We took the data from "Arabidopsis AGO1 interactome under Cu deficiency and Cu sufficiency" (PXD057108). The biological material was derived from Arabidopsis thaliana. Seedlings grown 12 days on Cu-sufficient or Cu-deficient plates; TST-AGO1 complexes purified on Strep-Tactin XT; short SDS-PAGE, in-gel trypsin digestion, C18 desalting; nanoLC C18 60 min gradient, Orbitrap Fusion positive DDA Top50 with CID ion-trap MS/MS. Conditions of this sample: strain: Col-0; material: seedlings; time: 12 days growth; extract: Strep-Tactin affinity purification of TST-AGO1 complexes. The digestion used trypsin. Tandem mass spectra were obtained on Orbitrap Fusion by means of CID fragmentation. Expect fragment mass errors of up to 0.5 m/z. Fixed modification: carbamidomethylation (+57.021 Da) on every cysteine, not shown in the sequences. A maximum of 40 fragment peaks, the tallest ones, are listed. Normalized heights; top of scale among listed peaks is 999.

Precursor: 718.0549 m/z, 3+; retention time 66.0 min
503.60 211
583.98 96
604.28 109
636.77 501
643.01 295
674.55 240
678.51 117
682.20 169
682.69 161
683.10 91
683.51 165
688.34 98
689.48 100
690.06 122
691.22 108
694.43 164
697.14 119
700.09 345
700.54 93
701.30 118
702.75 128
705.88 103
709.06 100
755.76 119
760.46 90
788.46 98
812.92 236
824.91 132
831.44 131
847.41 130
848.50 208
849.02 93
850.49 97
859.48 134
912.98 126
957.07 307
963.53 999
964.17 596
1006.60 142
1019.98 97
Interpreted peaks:
- y11++, 682.20
- y12++, 755.76
- b13++, 760.46
- y13++, 812.92
- y14++, 848.50
- b8-H2O, 859.48
- y15++, 912.98
- y16++, 963.53
- y8, 1006.60
- y17++, 1019.98
Call: ILTEADFSRLPYLQCVVK
ID confidence: secure, 99%
Mods: only the fixed ones
Theoretical neutral mass: 2151.1398 Da
Error: +1.4 ppm
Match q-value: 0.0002
From protein: Cytochrome P450 98A3 (CYP98A3, O22203)
Location: 338-355
Residues whose order the peaks leave open: S8-L10, P11-L13, Q14-K18